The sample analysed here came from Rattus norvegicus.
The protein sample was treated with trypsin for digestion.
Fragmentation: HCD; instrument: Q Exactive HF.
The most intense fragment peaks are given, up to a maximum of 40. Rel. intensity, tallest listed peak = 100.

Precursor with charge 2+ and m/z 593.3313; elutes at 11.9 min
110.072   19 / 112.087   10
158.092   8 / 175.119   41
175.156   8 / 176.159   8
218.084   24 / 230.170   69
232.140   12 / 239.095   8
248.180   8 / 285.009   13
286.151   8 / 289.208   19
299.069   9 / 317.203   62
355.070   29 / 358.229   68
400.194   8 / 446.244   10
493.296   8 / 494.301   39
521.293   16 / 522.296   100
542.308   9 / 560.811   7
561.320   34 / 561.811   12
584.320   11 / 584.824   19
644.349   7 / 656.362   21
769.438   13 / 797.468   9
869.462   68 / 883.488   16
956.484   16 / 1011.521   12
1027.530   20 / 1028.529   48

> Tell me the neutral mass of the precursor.
1184.648 Da; that is (m/z − 1.00728) times 2.

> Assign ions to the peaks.
175.119 y1 +R | 644.349 y5 | 869.462 y7 +PQ | 317.203 b1 +(+229.16)-S | 542.308 b3 +PQ | 656.362 b4 +N | 769.438 b5 +L | 883.488 b6 +N | 158.092 y1-NH3 | 286.151 y2-NH3 | 400.194 y3-NH3 | 289.208 a1 | 584.320 p-H2O++ | 584.824 p-NH3++ | 112.087 R-NH3 immonium | 230.170 intact tag

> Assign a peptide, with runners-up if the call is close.
(+229.16)-SPQNLNQR (very strong, 99%)

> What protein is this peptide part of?
Zinc finger MYM-type containing 2 (Zmym2, A0ABK0L8Q0), residues 1359 to 1366.

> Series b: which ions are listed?
b1, b3, b4, b5 and b6.

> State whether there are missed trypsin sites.
None were missed.

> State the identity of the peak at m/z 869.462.
m/z 869.462 is labelled y7, which refers to the last 7 residues (PQNLNQR), charge 1+.